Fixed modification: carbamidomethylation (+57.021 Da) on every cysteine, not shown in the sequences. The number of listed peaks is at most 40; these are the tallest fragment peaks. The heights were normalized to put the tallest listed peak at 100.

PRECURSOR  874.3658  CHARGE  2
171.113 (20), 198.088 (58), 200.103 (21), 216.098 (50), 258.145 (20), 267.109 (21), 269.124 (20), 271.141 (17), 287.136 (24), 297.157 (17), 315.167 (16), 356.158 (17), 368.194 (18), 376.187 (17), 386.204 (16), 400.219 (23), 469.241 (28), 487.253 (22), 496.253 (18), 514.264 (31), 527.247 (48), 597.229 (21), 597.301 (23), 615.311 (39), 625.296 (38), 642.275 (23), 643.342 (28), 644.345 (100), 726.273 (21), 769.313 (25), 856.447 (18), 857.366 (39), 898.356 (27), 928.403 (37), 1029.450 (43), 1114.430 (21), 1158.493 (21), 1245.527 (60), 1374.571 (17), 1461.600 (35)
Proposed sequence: AGSASESETASQDHEEL
Estimated probability: 0.99
Mass error: -0.6 ppm
Explained intensity: 44%
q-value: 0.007
Protein: Protein disulfide-isomerase 1 (pdi-1, Q17967)
Taxon: Caenorhabditis elegans
Peak annotations:
171.113 (20) [none], 198.088 (58) [b3-H2O], 200.103 (21) [none], 216.098 (50) [b3], 258.145 (20) [none], 267.109 (21) [HE internal], 269.124 (20) [b4-H2O], 271.141 (17) [none], 287.136 (24) [b4], 297.157 (17) [none], 315.167 (16) [none], 356.158 (17) [b5-H2O], 368.194 (18) [none], 376.187 (17) [none], 386.204 (16) [none], 400.219 (23) [none], 469.241 (28) [none], 487.253 (22) [none], 496.253 (18) [none], 514.264 (31) [none], 527.247 (48) [y4], 597.229 (21) [none], 597.301 (23) [none], 615.311 (39) [none], 625.296 (38) [none], 642.275 (23) [y5], 643.342 (28) [none], 644.345 (100) [none], 726.273 (21) [none], 769.313 (25) [none], 856.447 (18) [none], 857.366 (39) [y7], 898.356 (27) [none], 928.403 (37) [y8], 1029.450 (43) [y9], 1114.430 (21) [none], 1158.493 (21) [y10], 1245.527 (60) [y11], 1374.571 (17) [y12], 1461.600 (35) [y13]

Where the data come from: Sampled organism(s): Caenorhabditis elegans. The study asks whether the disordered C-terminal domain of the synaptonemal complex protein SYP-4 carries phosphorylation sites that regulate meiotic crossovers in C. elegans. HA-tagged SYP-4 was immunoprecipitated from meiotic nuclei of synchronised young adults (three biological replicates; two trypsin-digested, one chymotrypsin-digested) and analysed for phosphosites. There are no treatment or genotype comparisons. Conditions of this sample: strain: syp-4::ha(ie29); gfp::cosa-1(meIs8); genotype: HA-tagged SYP-4, GFP-tagged COSA-1; material: meiotic nuclei from germline; time: young adult (48 hours after L1); medium: peptone-enriched nematode growth medium with E. coli OP50; treatment: bait: anti-HA antibody (SYP-4::HA); extract: anti-HA immunoprecipitation, in-gel digestion. Digestion: chymotrypsin.